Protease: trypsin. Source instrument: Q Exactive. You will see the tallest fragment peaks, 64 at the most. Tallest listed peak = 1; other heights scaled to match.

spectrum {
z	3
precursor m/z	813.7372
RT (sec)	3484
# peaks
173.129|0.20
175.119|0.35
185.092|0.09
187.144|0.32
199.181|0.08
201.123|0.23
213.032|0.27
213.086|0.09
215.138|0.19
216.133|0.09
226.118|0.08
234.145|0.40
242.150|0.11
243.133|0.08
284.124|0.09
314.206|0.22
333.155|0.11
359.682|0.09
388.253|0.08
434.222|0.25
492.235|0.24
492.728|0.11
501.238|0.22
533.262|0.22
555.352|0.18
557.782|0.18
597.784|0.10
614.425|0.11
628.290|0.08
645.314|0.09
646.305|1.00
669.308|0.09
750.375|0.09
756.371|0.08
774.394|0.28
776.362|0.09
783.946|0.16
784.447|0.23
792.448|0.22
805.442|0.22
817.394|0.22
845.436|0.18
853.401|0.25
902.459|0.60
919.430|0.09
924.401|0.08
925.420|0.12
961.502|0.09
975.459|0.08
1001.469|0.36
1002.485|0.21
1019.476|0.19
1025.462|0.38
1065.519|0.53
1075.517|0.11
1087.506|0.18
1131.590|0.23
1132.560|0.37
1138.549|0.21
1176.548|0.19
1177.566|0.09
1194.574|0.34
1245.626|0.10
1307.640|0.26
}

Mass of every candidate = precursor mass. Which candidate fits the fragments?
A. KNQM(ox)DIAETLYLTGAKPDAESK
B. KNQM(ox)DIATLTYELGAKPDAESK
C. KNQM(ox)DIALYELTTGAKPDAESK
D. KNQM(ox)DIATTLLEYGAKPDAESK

D, that is, KNQM(ox)DIATTLLEYGAKPDAESK. The matched b and y ions number 8 for A, 10 for B, 8 for C and 15 for D.

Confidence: firm
Fragment matches: [(185.092, "PD-CO internal"), (187.144, "TL-CO internal"), (213.086, "PD internal"), (215.138, "TL internal"), (216.133, "y2-H2O"), (226.118, "b2-NH3"), (234.145, "y2"), (243.133, "LE internal"), (284.124, "PDA internal"), (434.222, "y4"), (501.238, "b9-H2O²⁺"), (533.262, "y10²⁺"), (557.782, "b10-H2O²⁺"), (597.784, "y11²⁺"), (628.290, "y6-H2O"), (645.314, "y12-H2O²⁺"), (646.305, "y6"), (774.394, "y7"), (817.394, "b7"), (845.436, "y8"), (902.459, "y9"), (961.502, "y18²⁺"), (1001.469, "b9-H2O"), (1019.476, "b9"), (1065.519, "y10"), (1132.560, "b10"), (1138.549, "b21-NH3²⁺"), (1176.548, "y11-H2O"), (1194.574, "y11"), (1307.640, "y12")]